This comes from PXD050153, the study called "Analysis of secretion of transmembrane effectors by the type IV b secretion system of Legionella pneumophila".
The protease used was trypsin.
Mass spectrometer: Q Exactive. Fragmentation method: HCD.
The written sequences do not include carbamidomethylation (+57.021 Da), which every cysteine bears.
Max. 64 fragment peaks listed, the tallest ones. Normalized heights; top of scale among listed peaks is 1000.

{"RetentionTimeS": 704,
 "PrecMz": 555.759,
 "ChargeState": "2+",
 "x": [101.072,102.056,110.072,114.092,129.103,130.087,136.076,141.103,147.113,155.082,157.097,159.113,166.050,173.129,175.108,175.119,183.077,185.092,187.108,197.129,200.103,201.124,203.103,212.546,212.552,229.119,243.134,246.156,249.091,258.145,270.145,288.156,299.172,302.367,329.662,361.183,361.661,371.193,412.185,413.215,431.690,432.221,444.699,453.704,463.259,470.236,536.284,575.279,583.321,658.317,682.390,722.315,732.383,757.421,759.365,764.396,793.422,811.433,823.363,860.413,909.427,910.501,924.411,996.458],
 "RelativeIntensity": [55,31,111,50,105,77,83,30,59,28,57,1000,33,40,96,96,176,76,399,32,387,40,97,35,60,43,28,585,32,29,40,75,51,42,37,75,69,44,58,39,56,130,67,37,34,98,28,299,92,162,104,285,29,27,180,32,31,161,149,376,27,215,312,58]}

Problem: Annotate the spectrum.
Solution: {"y1 +R": 175.12, "y2 +A": 246.16, "y3 +D": 361.18, "y4 +A": 432.22, "y5 +E[Methyl]": 575.28, "y6 +M[Oxidation]": 722.32, "y6^2": 361.66, "y7 +T": 823.36, "y7^2": 412.19, "y8 +T": 924.41, "b2 +SV": 187.11, "b3 +T": 288.16, "y6-CH4SO": 658.32, "y6-CH4SO^2": 329.66, "y7-CH4SO": 759.37, "y8-CH4SO": 860.41, "y8-H2O^2": 453.70, "b3-H2O": 270.15, "b4-H2O": 371.19, "a2": 159.11, "internal VT-CO": 173.13, "internal TT-CO": 175.11, "internal TT-H2O": 185.09, "internal VT": 201.12, "internal TT": 203.10, "internal TM[Oxidation]": 249.09}

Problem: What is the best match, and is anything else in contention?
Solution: SVTTM[Oxidation]E[Methyl]ADAR
Probability correct: 90%
Next best: -

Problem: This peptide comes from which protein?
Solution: BON domain-containing protein (O6C86_11120, A0AAN5T4S9), residues 40 to 49; it is shared, with other genes numbering 5.

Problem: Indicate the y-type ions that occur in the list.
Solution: y1, y2, y3, y4, y5, y6, y7 and y8.

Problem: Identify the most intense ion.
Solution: It is a2 at m/z 159.113: the first 2 residues (SV), charge 1+, minus CO.

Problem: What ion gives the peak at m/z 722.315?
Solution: For m/z 722.315, the assignment is y6: the last 6 residues (MEADAR), charge 1+.